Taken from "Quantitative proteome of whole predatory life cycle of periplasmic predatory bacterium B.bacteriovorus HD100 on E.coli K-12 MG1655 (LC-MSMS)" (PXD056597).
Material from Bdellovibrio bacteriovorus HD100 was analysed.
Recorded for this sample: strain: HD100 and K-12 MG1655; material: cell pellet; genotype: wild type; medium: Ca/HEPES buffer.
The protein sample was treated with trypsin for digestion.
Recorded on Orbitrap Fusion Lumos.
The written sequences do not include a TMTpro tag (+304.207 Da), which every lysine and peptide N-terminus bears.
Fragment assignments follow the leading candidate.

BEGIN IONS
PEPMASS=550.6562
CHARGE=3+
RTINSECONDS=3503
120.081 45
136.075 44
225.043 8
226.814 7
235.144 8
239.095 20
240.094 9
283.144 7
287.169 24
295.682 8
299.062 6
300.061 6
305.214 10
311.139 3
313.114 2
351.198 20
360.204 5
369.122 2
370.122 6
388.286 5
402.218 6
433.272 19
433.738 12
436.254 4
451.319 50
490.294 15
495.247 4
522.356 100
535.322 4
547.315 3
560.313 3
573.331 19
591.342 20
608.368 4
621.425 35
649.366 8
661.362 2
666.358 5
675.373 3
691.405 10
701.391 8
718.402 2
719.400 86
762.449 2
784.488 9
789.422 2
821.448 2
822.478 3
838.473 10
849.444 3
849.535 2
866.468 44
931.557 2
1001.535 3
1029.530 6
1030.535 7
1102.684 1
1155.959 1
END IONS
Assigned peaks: [(451.319, "y1 +K"), (522.356, "y2 +A"), (621.425, "y3 +V"), (784.488, "y4 +Y"), (931.557, "y5 +F"), (433.272, "b1 +Q"), (490.294, "b2 +G"), (591.342, "b3 +T"), (719.400, "b4 +Q"), (866.468, "b5 +F"), (1029.530, "b6 +Y"), (573.331, "b3-H2O"), (701.391, "b4-H2O"), (849.444, "b5-NH3"), (691.405, "a4"), (838.473, "a5"), (1001.535, "a6"), (283.144, "internal FY-CO"), (311.139, "internal FY"), (120.081, "F immonium"), (136.075, "Y immonium"), (305.214, "tag ion"), (1030.535, "b6 isotope")]
ID: QGTQFYVAK (99%)
Modifications: only the fixed ones
Chemical formula: C64[13C]14H122N14[15N]4O20
Error: +2.0 ppm
Share of listed intensity explained: 73%
Cleavages seen: 8 of 8
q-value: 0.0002
Protein: TPR-domain containing protein (Bd0126, Q6MRG0)
Species: Bdellovibrio bacteriovorus
Neutral mass: 1648.947 Da